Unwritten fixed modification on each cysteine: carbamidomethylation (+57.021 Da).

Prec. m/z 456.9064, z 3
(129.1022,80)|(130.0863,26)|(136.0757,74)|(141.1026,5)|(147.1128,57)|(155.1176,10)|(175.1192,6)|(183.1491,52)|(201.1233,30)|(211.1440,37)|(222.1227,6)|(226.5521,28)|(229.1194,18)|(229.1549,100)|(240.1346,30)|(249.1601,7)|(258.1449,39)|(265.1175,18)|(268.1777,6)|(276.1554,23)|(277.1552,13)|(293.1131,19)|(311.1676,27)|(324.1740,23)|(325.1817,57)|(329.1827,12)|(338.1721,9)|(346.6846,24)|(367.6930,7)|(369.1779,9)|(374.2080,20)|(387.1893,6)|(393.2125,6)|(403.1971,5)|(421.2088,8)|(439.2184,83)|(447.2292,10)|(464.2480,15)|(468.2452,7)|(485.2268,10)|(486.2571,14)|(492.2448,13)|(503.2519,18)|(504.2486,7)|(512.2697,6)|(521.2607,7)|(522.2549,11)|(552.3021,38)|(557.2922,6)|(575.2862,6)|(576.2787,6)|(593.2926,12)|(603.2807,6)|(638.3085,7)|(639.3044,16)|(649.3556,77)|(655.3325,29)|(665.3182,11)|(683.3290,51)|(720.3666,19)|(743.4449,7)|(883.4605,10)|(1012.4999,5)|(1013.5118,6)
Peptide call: VEKEYAPIYEK [weak, 50%]; alternatively VEKEYAPLYEK [weak, 50%]
The I/L forms fit the peaks equally well.
Observed mass: 1367.697 Da
Peak identities under the best match: 147.1128 is y1+; 276.1554 is y2+; 439.2184 is y3+; 552.3021 is y4+; 649.3556 is y5+; 325.1817 is y5++; 883.4605 is y7+; 1012.4999 is y8+; 338.1721 is y8+++; 229.1194 is b2+; 486.2571 is b4+; 129.1022 is y1-H2O+; 130.0863 is y1-NH3+; 258.1449 is y2-H2O+; 421.2088 is y3-H2O+; 468.2452 is b4-H2O+; 201.1233 is a2+; 183.1491 is PI-CO internal; 211.1440 is PI internal; 249.1601 is IY-CO internal; 265.1175 is EY-CO internal; 277.1552 is IY internal; 293.1131 is EY internal; 369.1779 is EKE-H2O internal; 374.2080 is PIY internal; 387.1893 is EKE internal; 492.2448 is KEYA internal; 503.2519 is PIYE internal; 136.0757 is immonium Y; 1013.5118 is y8+ isotope

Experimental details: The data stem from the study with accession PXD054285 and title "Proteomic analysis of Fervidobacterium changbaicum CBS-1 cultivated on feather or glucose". Sample species: Fervidobacterium changbaicum. Peptides were produced with trypsin as the protease. The instrument in this experiment was Orbitrap Exploris 480.